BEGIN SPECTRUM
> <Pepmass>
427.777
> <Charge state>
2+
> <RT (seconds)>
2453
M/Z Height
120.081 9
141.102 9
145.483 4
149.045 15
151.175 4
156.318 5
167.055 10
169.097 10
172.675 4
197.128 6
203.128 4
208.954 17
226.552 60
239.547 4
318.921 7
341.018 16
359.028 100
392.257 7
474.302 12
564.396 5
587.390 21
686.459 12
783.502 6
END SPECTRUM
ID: APVIVISR
Estimated confidence: 99%
Modified residues: none; Molecular formula: C39H71N11O10; Theoretical neutral mass: 853.5385 Da; Taxon: Fervidobacterium gondwanense; Precursor neutral mass: 853.539 Da
Annotated peaks:
* 474.302 = y4
* 587.390 = y5
* 686.459 = y6
* 783.502 = y7
* 392.257 = y7(2+)
* 169.097 = b2
* 141.102 = a2

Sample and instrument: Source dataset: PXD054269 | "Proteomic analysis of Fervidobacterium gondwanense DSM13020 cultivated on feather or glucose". Sample origin: Fervidobacterium gondwanense DSM 13020. Protein cleavage by trypsin. Acquisition was done on Orbitrap Exploris 480.